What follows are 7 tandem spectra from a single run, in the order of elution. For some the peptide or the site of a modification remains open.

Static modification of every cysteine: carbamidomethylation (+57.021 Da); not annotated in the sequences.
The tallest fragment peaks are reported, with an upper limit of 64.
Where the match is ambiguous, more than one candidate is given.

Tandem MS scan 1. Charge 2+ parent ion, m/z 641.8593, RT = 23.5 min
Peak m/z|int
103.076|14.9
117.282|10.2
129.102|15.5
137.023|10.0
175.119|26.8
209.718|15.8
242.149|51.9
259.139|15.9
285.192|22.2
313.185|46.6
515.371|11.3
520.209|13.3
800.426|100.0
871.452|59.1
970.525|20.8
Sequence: LGAAVAPEGNQKK
Confidence: 90%
Modified residues: none; Backbone bonds with an ion: 4 of 12; Taxon: Homo sapiens
Peak assignments:
  129.102 y1-18
  242.149 b3
  285.192 a4
  313.185 b4
  800.426 y7
  871.452 y8
  970.525 y9

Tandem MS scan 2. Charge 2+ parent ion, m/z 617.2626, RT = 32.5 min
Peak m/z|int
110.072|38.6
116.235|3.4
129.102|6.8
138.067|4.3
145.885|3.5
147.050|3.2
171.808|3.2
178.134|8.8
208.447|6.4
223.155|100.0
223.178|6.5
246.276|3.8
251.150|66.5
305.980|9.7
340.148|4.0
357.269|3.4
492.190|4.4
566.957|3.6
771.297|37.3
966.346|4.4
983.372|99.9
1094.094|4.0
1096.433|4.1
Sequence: unknown

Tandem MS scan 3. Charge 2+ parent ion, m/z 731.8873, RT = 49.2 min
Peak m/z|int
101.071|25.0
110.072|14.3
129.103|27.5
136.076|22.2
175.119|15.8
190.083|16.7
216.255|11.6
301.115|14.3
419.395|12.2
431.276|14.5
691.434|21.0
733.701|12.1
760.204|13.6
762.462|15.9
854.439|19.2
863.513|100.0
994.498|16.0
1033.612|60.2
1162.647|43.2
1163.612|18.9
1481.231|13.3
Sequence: DGQEGITAFLQKR
Confidence: 99%
Modified residues: none; Backbone bonds with an ion: 7 of 12; Taxon: Homo sapiens
Peak assignments:
  101.071 imm. Q
  175.119 y1
  301.115 b3
  431.276 y3
  691.434 y5
  762.462 y6
  863.513 y7
  1033.612 y9
  1162.647 y10

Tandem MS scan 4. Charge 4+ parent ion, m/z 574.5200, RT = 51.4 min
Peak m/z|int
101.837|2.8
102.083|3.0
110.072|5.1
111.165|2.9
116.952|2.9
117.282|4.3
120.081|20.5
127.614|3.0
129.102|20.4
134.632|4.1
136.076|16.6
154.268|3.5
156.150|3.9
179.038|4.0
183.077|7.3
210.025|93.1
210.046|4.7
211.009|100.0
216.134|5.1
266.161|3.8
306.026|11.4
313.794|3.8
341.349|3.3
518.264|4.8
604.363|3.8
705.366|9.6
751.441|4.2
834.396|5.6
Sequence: not identified

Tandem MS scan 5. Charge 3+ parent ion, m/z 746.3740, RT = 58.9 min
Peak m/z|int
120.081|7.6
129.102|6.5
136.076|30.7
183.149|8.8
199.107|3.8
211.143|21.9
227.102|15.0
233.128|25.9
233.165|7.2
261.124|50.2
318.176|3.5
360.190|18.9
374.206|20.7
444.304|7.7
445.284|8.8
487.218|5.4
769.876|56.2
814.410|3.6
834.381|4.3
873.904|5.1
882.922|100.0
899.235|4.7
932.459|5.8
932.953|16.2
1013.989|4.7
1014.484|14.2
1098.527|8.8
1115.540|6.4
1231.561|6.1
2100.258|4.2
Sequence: LPYVPEPYYPESGWDRLR
Confidence: 90%
Modified residues: none; Backbone bonds with an ion: 7 of 17; Taxon: Homo sapiens
Peak assignments:
  136.076 imm. Y
  183.149 a2
  199.107 internal PE-28
  211.143 b2
  227.102 internal PE
  233.128 internal PY-28
  261.124 internal PY
  360.190 internal PYV
  374.206 b3
  444.304 y3
  487.218 internal PEPY
  769.876 y12^2
  834.381 y13^2
  873.904 y14-18^2
  882.922 y14^2
  932.459 y15^2
  1013.989 y16^2
  1098.527 y9-17
  1115.540 y9

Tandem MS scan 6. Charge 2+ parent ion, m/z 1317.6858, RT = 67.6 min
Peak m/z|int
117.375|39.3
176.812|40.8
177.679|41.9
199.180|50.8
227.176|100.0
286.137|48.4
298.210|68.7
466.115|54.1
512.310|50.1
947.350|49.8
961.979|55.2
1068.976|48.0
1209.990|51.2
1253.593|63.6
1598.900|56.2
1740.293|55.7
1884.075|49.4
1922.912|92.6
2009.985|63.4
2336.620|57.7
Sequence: LIAVDISPVESTGVSHFATYVAAMR
Confidence: 90%
Modified residues: none; Backbone bonds with an ion: 6 of 24; Taxon: Homo sapiens
Peak assignments:
  199.180 a2
  227.176 b2
  298.210 b3
  512.310 b5
  961.979 y18^2
  1253.593 y11
  1922.912 y18
  2009.985 y19

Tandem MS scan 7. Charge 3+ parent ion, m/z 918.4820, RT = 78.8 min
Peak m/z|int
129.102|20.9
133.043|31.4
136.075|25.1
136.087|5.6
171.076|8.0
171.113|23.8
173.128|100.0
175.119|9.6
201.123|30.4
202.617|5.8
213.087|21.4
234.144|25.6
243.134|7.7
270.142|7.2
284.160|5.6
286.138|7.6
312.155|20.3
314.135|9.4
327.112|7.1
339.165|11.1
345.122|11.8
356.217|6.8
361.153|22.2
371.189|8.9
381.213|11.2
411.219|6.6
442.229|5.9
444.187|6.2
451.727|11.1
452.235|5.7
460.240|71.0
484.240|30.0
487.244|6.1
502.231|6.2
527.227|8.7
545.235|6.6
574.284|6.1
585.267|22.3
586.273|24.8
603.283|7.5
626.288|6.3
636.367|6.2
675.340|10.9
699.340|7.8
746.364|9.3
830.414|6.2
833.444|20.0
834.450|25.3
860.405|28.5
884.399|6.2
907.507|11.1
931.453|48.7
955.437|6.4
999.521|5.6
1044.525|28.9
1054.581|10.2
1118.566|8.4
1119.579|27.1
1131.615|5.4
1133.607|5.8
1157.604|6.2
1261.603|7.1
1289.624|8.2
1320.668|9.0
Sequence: no peptide assigned

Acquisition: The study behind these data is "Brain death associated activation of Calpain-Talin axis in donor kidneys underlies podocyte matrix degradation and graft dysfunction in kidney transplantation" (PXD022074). Sampled organism(s): Homo sapiens. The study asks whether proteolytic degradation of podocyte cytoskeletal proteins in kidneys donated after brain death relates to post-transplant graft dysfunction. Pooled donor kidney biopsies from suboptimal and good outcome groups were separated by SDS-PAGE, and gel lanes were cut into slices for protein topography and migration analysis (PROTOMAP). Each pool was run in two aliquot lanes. The sample: run type: fraction series; material: kidney cortex biopsy, pooled; fraction: gel slice 18. For digestion, trypsin was used. Instrument of acquisition: Q Exactive HF.